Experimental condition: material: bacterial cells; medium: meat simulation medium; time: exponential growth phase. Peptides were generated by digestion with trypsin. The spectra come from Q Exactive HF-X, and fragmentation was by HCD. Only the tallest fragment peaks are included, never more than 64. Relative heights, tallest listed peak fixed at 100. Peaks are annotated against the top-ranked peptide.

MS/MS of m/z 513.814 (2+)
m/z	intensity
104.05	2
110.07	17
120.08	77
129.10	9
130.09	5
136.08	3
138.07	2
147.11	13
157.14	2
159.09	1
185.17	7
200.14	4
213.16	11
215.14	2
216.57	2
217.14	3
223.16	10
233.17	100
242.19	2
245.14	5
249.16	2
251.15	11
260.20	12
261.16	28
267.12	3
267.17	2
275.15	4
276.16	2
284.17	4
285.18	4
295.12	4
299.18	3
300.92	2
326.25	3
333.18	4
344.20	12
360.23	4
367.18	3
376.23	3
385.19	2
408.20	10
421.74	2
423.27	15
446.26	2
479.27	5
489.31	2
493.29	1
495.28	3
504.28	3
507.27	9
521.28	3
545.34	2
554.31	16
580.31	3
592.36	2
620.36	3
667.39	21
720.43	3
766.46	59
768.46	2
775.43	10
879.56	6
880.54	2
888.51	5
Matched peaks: 147.11 y1, 260.20 y2, 423.27 y3, 554.31 y4, 667.39 y5, 766.46 y6, 879.56 y7, 261.16 b2, 360.23 b3, 129.10 y1-H2O, 130.09 y1-NH3, 242.19 y2-H2O, 233.17 a2, 185.17 internal IV-CO, 213.16 internal IV, 217.14 internal LM-CO, 245.14 internal LM, 267.12 internal MY-CO, 295.12 internal MY, 326.25 internal IVL, 344.20 internal VLM, 408.20 internal LMY, 507.27 internal VLMY, 521.28 internal LMYL, 104.05 immonium M, 120.08 immonium F, 136.08 immonium Y
Rank 1: FIVLMYLK, 99%
Molecular formula: C52H83N9O10S
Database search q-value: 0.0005
Observed mass: 1025.613 Da
Residues whose order the peaks leave open: none